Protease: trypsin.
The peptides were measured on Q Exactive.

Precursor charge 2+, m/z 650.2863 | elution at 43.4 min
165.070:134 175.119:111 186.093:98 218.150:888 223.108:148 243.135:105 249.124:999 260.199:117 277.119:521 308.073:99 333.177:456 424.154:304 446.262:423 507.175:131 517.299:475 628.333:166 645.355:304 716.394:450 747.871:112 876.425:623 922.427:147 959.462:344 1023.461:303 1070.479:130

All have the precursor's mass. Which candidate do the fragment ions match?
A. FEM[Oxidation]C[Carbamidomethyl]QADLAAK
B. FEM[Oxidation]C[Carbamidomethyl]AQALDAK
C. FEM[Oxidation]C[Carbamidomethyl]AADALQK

The answer is B. Matched ions (b and y): 7 for A, 10 for B and 6 for C.

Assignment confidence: 99%
Ions assigned: y2 218.150, a2 249.124, b2 277.119, M[Oxidation]C[Carbamidomethyl] internal 308.073, y3 333.177, b3 424.154, y4 446.262, y5 517.299, y6-NH3 628.333, y6 645.355, y7 716.394, y8 876.425, y9-CH4SO 959.462, y9 1023.461